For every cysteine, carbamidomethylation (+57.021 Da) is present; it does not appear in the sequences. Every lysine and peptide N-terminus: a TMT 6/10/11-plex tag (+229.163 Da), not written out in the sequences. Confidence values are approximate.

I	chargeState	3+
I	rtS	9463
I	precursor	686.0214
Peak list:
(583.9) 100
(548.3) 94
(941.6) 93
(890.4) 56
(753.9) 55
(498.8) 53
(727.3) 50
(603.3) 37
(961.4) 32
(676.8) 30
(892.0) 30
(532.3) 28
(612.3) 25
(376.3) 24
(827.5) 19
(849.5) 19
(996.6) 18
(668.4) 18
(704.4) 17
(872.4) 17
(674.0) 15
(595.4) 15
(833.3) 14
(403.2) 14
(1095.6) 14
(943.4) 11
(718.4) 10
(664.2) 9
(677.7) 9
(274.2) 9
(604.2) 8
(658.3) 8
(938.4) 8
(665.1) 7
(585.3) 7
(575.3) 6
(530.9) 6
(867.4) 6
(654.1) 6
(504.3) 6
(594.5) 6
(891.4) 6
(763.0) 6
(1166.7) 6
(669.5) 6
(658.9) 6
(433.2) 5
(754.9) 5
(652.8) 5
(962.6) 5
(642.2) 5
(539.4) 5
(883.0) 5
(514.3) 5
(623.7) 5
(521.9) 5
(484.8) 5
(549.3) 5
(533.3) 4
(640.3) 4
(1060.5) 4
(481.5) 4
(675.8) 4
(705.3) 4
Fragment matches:
ion	m/z
y(2)	274.2
y(3)	403.2
y(4)	532.3
y(5)	603.3
y(6)	704.4
y(7)	833.3
y(8)	890.4
y(9)	961.4
y(10)	1060.5
y(10)++	530.9
y(12)++	668.4
b(6)	849.5
b(7)	996.6
b(7)++	498.8
b(8)	1095.6
b(8)++	548.3
b(9)	1166.7
b(9)++	583.9
b(10)++	612.3
b(11)++	676.8
b(12)++	727.3
b(13)++	763.0
b(14)++	827.5
b(15)++	892.0
b(16)++	941.6
y(4)-H2O	514.3
y(5)-H2O	585.3
y(8)-H2O	872.4
y(9)-H2O	943.4
y(11)-H2O++	595.4
b(8)-H2O++	539.4
b(12)-H2O++	718.4
b(13)-H2O++	753.9
b(15)-H2O++	883.0
y(4) 13C	533.3
y(6) 13C	705.3
y(8) 13C	891.4
Assignment: ASIYGQFVAGETAEEVR
ID confidence: high, 99%
Mods: only the fixed ones
Calculated mass: 2055.0476 Da
Intensity explained: 83%
Cleavages seen: 12 of 16
Protein match: Hydroxyproline dehydrogenase (Prodh2, Q2V057)
Species: Rattus norvegicus

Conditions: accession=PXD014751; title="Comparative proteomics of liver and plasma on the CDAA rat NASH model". The biological material was derived from Rattus norvegicus. Sample conditions: strain: Han Wistar (RjHan:WI); time: 12 weeks on diet; diet: CDAA and CSAA animals mixed in one TMT plex. Digestion of the proteins employed trypsin. Recorded with CID fragmentation (instrument: Orbitrap Fusion Lumos). Fragment tolerance: 0.5 m/z.